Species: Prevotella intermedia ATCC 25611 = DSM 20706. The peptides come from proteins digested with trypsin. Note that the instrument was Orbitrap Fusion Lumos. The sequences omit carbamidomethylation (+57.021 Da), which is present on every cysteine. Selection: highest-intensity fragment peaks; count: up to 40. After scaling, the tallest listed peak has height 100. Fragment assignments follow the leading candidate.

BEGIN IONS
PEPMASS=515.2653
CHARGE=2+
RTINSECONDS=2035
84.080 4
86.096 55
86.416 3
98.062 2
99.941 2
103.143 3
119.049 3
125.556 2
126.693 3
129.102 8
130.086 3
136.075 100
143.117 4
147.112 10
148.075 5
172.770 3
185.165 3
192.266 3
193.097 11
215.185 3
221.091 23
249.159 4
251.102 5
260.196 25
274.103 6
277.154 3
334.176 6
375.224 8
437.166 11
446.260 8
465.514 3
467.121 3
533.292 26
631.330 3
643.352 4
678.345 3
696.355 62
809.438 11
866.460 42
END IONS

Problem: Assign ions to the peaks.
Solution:
- y1, 147.112
- y2, 260.196
- y3, 375.224
- y4, 446.260
- y5, 533.292
- y6, 696.355
- y7, 809.438
- y8, 866.460
- b2, 221.091
- b3, 334.176
- y1-18, 129.102
- y1-17, 130.086
- y6-18, 678.345
- a2, 193.097
- int. IY-28, 249.159
- int. YS, 251.102
- int. SAD, 274.103
- int. IY, 277.154
- int. YSAD, 437.166
- imm K-17, 84.080
- imm L/I, 86.096
- imm Y, 136.075

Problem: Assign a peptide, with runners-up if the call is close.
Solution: YGIYSADLK
P(correct): 99%